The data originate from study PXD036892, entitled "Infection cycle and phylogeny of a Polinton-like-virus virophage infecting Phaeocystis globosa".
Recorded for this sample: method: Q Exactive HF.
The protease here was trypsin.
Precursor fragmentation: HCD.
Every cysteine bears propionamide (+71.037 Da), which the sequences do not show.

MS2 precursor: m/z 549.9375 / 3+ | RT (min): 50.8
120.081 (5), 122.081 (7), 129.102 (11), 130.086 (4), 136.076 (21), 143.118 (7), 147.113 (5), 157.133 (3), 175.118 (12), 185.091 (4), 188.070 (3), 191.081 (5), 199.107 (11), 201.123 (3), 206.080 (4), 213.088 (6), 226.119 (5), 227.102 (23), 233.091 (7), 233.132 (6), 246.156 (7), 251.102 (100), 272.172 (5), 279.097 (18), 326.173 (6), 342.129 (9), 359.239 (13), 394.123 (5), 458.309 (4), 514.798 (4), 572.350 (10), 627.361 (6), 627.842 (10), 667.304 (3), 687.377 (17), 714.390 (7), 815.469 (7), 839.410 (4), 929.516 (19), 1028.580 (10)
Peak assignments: y1 175.118, y2 246.156, y3 359.239, y4 458.309, y5 572.350, y6 687.377, y7 815.469, y8 929.516, y9 1028.580, y9^2+ 514.798, y11^2+ 627.842, b2 279.097, b3 394.123, a2 251.102, DP-CO internal 185.091, PE-CO internal 199.107, DP internal 213.088, PE internal 227.102, PEV internal 326.173, DPE internal 342.129, immonium Y 136.076
Match: DYDPEVNKDNVLAR - 0.99
PTMs: none
Calculated mass: 1646.7900 Da
Error: +0.4 ppm
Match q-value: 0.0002
Neutral mass: 1646.791 Da